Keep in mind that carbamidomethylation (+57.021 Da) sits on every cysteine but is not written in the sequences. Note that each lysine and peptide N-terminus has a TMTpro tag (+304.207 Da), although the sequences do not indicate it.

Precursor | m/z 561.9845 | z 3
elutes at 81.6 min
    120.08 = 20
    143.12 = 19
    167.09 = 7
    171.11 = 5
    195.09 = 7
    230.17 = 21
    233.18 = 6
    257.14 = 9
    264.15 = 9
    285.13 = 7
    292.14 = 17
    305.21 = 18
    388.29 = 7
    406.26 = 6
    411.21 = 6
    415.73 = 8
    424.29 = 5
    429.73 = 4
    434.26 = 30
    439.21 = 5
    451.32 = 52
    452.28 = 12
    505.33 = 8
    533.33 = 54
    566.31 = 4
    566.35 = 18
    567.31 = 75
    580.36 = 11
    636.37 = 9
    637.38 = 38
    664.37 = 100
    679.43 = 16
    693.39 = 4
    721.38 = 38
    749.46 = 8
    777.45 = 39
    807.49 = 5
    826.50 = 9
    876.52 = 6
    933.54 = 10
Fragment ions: 451.32 y1 +K, 566.35 y2 +D, 679.43 y3 +L, 826.50 y4 +F, 452.28 b1 +F, 567.31 b2 +D, 664.37 b3 +P, 721.38 b4 +G, 429.73 b5 2+ +H, 424.29 a1, 636.37 a3, 693.39 a4, 167.09 internal-GH-CO, 195.09 internal-GH, 257.14 internal-HF-CO, 285.13 internal-HF, 292.14 internal-PGH, 439.21 internal-PGHF, 120.08 imm. F, 305.21 cleaved tag
Leading candidate: FDPGHFLDK
Est. probability: 99%
Lower-ranked matches: none found
Modified residues: only the fixed ones | Elemental formula: C67[13C]14H120N14[15N]4O20 | Theoretical neutral mass: 1682.9277 Da | Matched intensity: 59% | Cleavages seen: 8 of 8 | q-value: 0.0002 | Observed mass: 1682.932 Da | Order not fixed by the main ion series: none

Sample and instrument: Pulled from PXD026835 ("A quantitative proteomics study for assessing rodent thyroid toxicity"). The sample material stems from Rattus norvegicus. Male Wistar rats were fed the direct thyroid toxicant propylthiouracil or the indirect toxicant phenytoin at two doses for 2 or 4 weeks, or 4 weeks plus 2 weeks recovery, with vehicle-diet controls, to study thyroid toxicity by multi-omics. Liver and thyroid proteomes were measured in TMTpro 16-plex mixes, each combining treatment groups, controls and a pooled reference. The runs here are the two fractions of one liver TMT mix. Digest: trypsin. Tandem mass spectra were obtained on Q Exactive HF by means of HCD fragmentation.